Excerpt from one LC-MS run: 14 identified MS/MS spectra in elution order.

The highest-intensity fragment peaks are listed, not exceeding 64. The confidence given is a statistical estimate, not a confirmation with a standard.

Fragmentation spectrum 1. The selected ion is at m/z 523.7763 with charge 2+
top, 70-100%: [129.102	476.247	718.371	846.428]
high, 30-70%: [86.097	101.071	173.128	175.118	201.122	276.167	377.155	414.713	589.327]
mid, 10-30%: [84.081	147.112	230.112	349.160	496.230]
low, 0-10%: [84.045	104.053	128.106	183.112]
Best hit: VTQEIAETR
Confidence in the match: very strong, 99%
Theoretical neutral mass: 1045.5404 Da
From protein: Glutamate synthase, large subunit (PP_1060, Q88NZ3)
Organism: Pseudomonas putida
Observed mass: 1045.538 Da
Residues the ladder does not order: V1-T2, A6-E7
Fragment assignments:
- y6, 718.37
- y4, 476.25
- y7, 846.43
- y5, 589.33
- a2, 173.13
- immonium L/I, 86.10
- b2, 201.12
- y7-18^2, 414.71
- y1, 175.12
- y2, 276.17
- immonium Q, 101.07
- y4-17^2, 230.11
- immonium E-18, 84.05
- b2-18, 183.11

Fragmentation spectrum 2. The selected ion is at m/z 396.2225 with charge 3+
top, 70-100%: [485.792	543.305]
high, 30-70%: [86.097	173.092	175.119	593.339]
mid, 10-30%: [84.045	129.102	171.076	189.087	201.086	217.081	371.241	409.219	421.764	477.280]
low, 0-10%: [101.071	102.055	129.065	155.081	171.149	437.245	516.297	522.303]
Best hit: TDQTTRLPVR
Confidence in the match: very strong, 99%
Theoretical neutral mass: 1185.6466 Da
From protein: Bifunctional purine biosynthesis protein PurH (purH, Q88DK3)
Organism: Pseudomonas putida
Observed mass: 1185.646 Da
Residues the ladder does not order: T4-L7, P8-V9
Fragment assignments:
- y9^2, 543.31
- y8^2, 485.79
- y1, 175.12
- immonium L/I, 86.10
- y8-17^2, 477.28
- y7^2, 421.76
- y3, 371.24
- immonium Q-17, 84.05
- a2, 189.09
- b2, 217.08
- immonium Q, 101.07

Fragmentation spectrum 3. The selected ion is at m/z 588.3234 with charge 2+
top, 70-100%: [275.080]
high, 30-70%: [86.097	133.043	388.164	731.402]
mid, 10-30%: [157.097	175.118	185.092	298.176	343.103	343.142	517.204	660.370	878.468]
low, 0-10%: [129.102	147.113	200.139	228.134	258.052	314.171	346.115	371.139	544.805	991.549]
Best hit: SPLFAGAKQEK
Confidence in the match: very strong, 99%
Theoretical neutral mass: 1174.6346 Da
From protein: UDP-N-acetylmuramate--L-alanine ligase (murC, Q88N75)
Organism: Pseudomonas putida
Observed mass: 1174.632 Da
Residues the ladder does not order: G6-E10
Fragment assignments:
- immonium L/I, 86.10
- y7, 731.40
- b2, 185.09
- y8, 878.47
- b3, 298.18
- y6, 660.37
- a2, 157.10
- y1-18, 129.10
- y9, 991.55
- y10^2, 544.81
- AK internal, 200.14
- y1, 147.11

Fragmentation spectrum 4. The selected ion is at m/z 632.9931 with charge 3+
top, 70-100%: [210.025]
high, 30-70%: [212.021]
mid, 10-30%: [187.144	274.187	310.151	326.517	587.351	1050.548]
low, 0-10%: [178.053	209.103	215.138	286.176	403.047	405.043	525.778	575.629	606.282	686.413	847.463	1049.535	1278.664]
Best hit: TAHAHTPAATDHVLAEVR
Confidence in the match: strong, 90%
Theoretical neutral mass: 1895.9602 Da
From protein: 3-hydroxyisobutyryl-CoA hydrolase (PP_3491, Q88H70)
Organism: Pseudomonas putida
Observed mass: 1895.957 Da
Residues the ladder does not order: T1-A2, A4-T6, P7-H12, L14-E16, V17-R18
Fragment assignments:
- y5, 587.35
- b3, 310.15
- y2, 274.19
- y16^3, 575.63
- y6, 686.41
- y12, 1278.66
- b12^2, 606.28

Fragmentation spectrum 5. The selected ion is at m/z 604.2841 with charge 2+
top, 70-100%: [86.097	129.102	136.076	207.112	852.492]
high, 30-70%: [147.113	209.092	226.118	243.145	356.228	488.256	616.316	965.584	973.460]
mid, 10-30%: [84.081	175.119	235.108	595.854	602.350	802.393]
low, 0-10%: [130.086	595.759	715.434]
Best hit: AYGNWQANQR
Confidence in the match: very strong, 99%
Theoretical neutral mass: 1206.5530 Da
From protein: Tellurite resistance TerB family protein (PP_1487, Q88MT1)
Organism: Pseudomonas putida
Observed mass: 1206.554 Da
Residues the ladder does not order: A1-Y2, G3-N4, A7-Q9
Fragment assignments:
- immonium Y, 136.08
- a2, 207.11
- y8, 973.46
- y4, 488.26
- y5, 616.32
- y1, 175.12
- y6, 802.39
- b2, 235.11

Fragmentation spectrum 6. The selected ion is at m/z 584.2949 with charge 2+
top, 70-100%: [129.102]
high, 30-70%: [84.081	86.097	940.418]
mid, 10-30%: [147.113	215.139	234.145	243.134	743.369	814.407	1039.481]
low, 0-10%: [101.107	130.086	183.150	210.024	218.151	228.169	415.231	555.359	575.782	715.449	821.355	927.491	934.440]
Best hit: KVGC[+57.0215]DNFLSK
Confidence in the match: very strong, 99%
Theoretical neutral mass: 1166.5754 Da
From protein: CheV-like chemotaxis protein (PP_2128, Q88L09)
Organism: Pseudomonas putida
Observed mass: 1166.575 Da
Residues the ladder does not order: G3-F7
Fragment assignments:
- y1-18, 129.10
- immonium K-17, 84.08
- immonium L/I, 86.10
- y8, 940.42
- y2, 234.15
- y1, 147.11
- y9, 1039.48
- parent-17^2, 575.78
- b8, 934.44
- y1-17, 130.09
- a1, 101.11
- b7, 821.36
- b2, 228.17

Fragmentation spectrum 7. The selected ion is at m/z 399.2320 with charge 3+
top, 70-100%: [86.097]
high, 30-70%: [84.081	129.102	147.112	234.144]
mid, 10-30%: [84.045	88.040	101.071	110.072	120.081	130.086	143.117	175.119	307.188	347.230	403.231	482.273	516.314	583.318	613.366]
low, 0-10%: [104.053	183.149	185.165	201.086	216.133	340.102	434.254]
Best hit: ERPVTPLLDR
Confidence in the match: very strong, 99%
Theoretical neutral mass: 1194.6721 Da
From protein: 1-deoxy-D-xylulose-5-phosphate synthase (dxs, Q88QG7)
Organism: Pseudomonas putida
Observed mass: 1194.674 Da
Residues the ladder does not order: E1-V4, L8-D9
Fragment assignments:
- immonium L/I, 86.10
- y5, 613.37
- y1, 175.12
- immonium D, 88.04
- y3, 403.23
- b4, 482.27
- y4, 516.31
- immonium E-18, 84.05
- y5^2, 307.19
- b5, 583.32

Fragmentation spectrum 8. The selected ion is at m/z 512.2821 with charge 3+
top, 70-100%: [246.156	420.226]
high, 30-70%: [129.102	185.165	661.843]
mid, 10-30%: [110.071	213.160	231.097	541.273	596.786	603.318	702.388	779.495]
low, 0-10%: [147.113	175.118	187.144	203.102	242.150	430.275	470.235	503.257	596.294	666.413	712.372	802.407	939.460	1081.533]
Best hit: IVLQAAHEQDLAAR
Confidence in the match: very strong, 99%
Theoretical neutral mass: 1533.8263 Da
From protein: Arginine--tRNA ligase (argS, Q88CU1)
Organism: Pseudomonas putida
Observed mass: 1533.824 Da
Residues the ladder does not order: I1-V2, L3-Q4, E8-D10, L11-A12
Fragment assignments:
- y2, 246.16
- a2, 185.17
- y12^2, 661.84
- b2, 213.16
- y11-17^2, 596.79
- immonium H, 110.07
- y10^2, 541.27
- y8^2, 470.24
- y1, 175.12
- y7, 802.41
- y10, 1081.53
- y8, 939.46
- y11-18^2, 596.29
- LQ internal, 242.15
- y4, 430.28

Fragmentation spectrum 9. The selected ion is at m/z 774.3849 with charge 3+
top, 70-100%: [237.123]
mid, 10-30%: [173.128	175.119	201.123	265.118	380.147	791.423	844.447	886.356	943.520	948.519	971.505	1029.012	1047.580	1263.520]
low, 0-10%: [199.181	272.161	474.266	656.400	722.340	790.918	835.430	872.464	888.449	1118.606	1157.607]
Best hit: TYDPTYGYELAVIIQDGM[+15.9949]KK
Confidence in the match: strong, 90%
Theoretical neutral mass: 2320.1297 Da
From protein: Pyruvate dehydrogenase E1 component (aceE, Q88QZ5)
Organism: Pseudomonas putida
Observed mass: 2320.133 Da
Residues the ladder does not order: T1-Y2, P4-T5, G7-L10, Q15-K20
Fragment assignments:
- a2, 237.12
- y17^2, 971.51
- b2, 265.12
- y18^2, 1029.01
- y8, 948.52
- b3, 380.15
- y9, 1047.58
- y7, 835.43
- y15^2, 872.46
- y14^2, 790.92
- y10, 1118.61
- y6, 722.34

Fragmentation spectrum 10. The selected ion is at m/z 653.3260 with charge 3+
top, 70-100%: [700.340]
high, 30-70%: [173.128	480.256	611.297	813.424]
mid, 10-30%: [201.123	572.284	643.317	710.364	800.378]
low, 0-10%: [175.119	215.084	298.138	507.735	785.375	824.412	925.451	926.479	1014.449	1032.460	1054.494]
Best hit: ADKQDEIMTLLGASYFR
Confidence in the match: strong, 90%
Theoretical neutral mass: 1956.9615 Da
From protein: Glucans biosynthesis protein G (opgG, Q88D03)
Organism: Pseudomonas putida
Observed mass: 1956.956 Da
Residues the ladder does not order: A1-I7, M8-T9, S14-F16
Fragment assignments:
- y6, 700.34
- y7, 813.42
- y5, 643.32
- y4, 572.28
- b7, 800.38
- y1, 175.12
- b9-18, 1014.45
- b9-18^2, 507.74
- b3-17, 298.14
- b9, 1032.46

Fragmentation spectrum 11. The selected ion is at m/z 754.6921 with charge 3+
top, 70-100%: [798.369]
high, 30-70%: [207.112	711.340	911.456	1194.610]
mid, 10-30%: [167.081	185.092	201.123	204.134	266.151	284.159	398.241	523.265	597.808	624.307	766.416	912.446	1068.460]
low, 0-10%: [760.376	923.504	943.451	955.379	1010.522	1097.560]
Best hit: WFEAGC[+57.0215]FGIPSVLSSTANYR
Confidence in the match: strong, 90%
Theoretical neutral mass: 2261.0575 Da
From protein: Glycosyl transferase (PP_1786, Q88LZ0)
Organism: Pseudomonas putida
Observed mass: 2261.054 Da
Residues the ladder does not order: W1-G8, A17-R20
Fragment assignments:
- y7, 798.37
- y11, 1194.61
- y8, 911.46
- y6, 711.34
- PS-18 internal, 167.08
- PSV-18 internal, 266.15
- PSV internal, 284.16
- y5, 624.31
- y11^2, 597.81
- b9, 1068.46
- PS internal, 185.09
- LS internal, 201.12
- y4, 523.27
- y10, 1097.56
- y9, 1010.52
- b8, 955.38

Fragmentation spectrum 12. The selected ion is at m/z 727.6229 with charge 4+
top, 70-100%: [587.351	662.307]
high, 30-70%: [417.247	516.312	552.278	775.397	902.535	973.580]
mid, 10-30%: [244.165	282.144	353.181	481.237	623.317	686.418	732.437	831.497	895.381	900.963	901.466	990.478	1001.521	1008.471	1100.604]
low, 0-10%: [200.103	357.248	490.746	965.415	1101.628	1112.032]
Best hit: LTQDDHNALVDAASDKLVDEAVAVLER
Confidence in the match: strong, 90%
Theoretical neutral mass: 2906.4621 Da
From protein: Transcriptional regulator (PP_0163, Q88RG7)
Organism: Pseudomonas putida
Observed mass: 2906.462 Da
Residues the ladder does not order: L1-A8, D11-L17, D19-A21, L25-R27
Fragment assignments:
- y5, 587.35
- y4, 516.31
- y3, 417.25
- y6, 686.42
- b9-18, 990.48
- b9, 1008.47
- b8, 895.38
- y9, 1001.52
- y17^2 iso1, 901.47
- y17^2, 900.96
- y10, 1100.60

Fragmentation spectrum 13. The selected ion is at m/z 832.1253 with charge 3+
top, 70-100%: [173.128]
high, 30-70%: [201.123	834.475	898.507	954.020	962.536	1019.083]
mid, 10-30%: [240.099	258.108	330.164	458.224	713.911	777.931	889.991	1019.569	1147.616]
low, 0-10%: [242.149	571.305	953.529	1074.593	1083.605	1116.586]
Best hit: SLEQLQQLQADLLNLRENLQK
Confidence in the match: strong, 90%
Theoretical neutral mass: 2493.3551 Da
From protein: Organic hydroperoxide resistance transcriptional regulator (ohrR, Q88LR8)
Organism: Pseudomonas putida
Observed mass: 2493.354 Da
Residues the ladder does not order: S1-L2, A10-K21
Fragment assignments:
- a2, 173.13
- b2, 201.12
- y16^2, 962.54
- y16-17^2, 954.02
- y14^2, 834.48
- y15^2, 898.51
- y17^2, 1019.08
- y19^2, 1147.62
- y13^2, 777.93
- y12^2, 713.91
- y15-17^2, 889.99
- b3, 330.16
- EQ-18 internal, 240.10
- EQ internal, 258.11
- b4, 458.22
- y18-17^2, 1074.59
- y16-18^2, 953.53
- QL internal, 242.15
- b5, 571.31

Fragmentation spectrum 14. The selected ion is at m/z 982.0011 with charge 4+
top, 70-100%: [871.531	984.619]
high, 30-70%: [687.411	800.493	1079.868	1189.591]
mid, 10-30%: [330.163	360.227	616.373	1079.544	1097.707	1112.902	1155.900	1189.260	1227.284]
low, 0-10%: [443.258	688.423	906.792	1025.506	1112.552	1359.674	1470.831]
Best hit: VFLTEVYNEIGGRQENLDEFTDEEILALANNLKK
Confidence in the match: strong, 90%
Theoretical neutral mass: 3923.9793 Da
From protein: DNA-directed RNA polymerase subunit beta (rpoB, Q88QP2)
Organism: Pseudomonas putida
Observed mass: 3923.975 Da
Residues the ladder does not order: V1-L3, T4-E5, Y7-T21, D22-E24, N30-K34
Fragment assignments:
- y8, 871.53
- y9, 984.62
- y6, 687.41
- y7, 800.49
- y31^3 iso1, 1189.59
- y28^3, 1079.54
- y10, 1097.71
- b3, 360.23
- y5, 616.37
- y31^3, 1189.26
- TEV internal, 330.16
- y29^3, 1112.55
- b4-18, 443.26
- y13, 1470.83

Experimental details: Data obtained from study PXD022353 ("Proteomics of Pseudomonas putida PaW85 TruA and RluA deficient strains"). Organism of origin: Pseudomonas putida KT2440. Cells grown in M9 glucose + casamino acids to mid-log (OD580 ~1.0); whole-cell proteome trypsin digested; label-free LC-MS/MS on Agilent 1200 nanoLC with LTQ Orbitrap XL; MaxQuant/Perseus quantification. Sample details: strain: PaW85 (KT2440 isogenic); material: whole cells; genotype: wild type; medium: M9 glucose + casamino acids; time: mid-log phase. The digest was prepared with trypsin. Instrument | LTQ Orbitrap XL.